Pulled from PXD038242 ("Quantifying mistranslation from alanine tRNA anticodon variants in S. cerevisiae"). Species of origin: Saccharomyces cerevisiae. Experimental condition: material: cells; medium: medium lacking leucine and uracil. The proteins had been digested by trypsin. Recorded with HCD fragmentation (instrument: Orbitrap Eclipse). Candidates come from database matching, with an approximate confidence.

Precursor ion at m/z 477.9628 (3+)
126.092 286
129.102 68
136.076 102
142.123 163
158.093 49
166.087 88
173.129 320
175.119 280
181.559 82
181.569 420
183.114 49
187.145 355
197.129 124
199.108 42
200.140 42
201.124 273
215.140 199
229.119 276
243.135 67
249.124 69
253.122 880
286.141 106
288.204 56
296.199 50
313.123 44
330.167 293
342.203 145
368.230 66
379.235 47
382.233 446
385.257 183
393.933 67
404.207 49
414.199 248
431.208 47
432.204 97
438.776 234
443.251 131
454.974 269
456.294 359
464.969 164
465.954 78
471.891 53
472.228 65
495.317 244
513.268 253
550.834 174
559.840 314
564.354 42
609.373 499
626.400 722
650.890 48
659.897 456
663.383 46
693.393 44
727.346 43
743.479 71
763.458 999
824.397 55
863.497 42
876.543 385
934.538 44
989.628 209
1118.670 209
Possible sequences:
#1 ITVELLHK(+42.01)APIR, probability 0.99
Modifications: acetylation on K8
Mass error: +3.9 ppm
Backbone bonds with an ion: 11 of 11
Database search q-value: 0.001
From protein: Protein SOP4 (SOP4, P39543)
Protein positions: 152-163
Neutral mass: 1430.867 Da
Specificity: one end was not made by the enzyme
Fragment ions: 126.092 is K(ac)-17 immonium; 158.093 is y1-17; 173.129 is int. TV-28; 175.119 is y1; 183.114 is int. TV-18; 187.145 is a2; 197.129 is b2-18; 201.124 is int. TV; 215.140 is b2; 229.119 is int. VE; 243.135 is int. EL; 288.204 is y2; 296.199 is b3-18; 330.167 is int. TVE; 342.203 is int. VEL; 368.230 is y3-17; 382.233 is y6^2+; 385.257 is y3; 438.776 is y7^2+; 443.251 is b4; 456.294 is y4; 495.317 is y8^2+; 550.834 is y9-18^2+; 559.840 is y9^2+; 609.373 is y10^2+; 626.400 is y5; 650.890 is y11-18^2+; 659.897 is y11^2+; 763.458 is y6; 876.543 is y7; 989.628 is y8; 1118.670 is y9